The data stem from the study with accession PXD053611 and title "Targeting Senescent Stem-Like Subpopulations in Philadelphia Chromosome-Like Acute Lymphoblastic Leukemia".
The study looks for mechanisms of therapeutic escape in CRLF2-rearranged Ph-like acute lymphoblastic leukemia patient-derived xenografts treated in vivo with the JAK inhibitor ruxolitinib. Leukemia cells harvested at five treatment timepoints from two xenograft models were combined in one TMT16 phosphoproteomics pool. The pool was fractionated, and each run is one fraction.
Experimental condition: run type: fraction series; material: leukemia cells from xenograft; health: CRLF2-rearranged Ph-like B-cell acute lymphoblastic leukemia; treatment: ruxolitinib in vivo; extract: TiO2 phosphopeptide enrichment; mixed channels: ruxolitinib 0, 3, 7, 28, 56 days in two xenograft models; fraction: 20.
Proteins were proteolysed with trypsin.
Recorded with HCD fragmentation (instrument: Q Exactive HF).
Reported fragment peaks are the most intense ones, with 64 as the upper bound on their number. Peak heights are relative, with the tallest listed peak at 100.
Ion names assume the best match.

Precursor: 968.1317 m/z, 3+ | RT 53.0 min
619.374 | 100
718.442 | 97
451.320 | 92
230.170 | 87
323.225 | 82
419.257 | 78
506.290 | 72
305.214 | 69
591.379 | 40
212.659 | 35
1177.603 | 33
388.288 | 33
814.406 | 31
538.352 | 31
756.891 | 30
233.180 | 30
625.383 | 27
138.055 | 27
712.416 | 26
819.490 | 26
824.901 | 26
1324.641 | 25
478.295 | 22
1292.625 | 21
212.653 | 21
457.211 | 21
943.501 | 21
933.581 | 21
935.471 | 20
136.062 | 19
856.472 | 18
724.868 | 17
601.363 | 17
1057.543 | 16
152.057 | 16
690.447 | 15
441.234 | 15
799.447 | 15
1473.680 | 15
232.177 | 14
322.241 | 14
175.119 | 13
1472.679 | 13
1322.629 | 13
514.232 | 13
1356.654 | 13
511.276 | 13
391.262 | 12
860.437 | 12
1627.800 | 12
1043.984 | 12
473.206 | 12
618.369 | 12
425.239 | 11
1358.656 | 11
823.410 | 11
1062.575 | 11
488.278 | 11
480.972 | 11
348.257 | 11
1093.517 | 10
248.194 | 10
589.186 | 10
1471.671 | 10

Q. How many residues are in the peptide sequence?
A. The peptide has 22 residues.

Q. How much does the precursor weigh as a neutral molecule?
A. It comes to 2901.373 Da, via (m/z − 1.00728) × 3.

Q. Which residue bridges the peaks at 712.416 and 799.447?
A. The spacing comes out at 87.031. That corresponds to serine (S), residue mass 87.032.

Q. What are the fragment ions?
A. 305.214: tag ion, 391.262: a1, 419.257: b1, 451.320: y1, 478.295: a2, 488.278: b2-H2O, 506.290: b2, 538.352: y2, 591.379: a3, 601.363: b3-H2O, 619.374: b3, 625.383: y3, 690.447: a4, 712.416: y4, 718.442: b4, 724.868: b11^2, 756.891: y12-H3PO4^2, 799.447: y5, 814.406: y13-H3PO4^2, 819.490: b5, 824.901: b13-H3PO4^2, 856.472: y6, 935.471: parent-H3PO4^3, 943.501: y7, 1043.984: y18-H3PO4^2, 1057.543: y8, 1062.575: b8, 1093.517: y19-H3PO4^2, 1177.603: b9, 1292.625: b10, 1627.800: y13-H3PO4

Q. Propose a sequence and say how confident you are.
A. (+304.21)-NSLVTGGEDDRMS(+79.97)VNSGSSSSK(+304.21) [0.99]

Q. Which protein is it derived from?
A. Cohesin subunit SA-1 (Stag1, Q9D3E6), residues 1050 to 1071.

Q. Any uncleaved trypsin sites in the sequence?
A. 1, C-terminal to R11.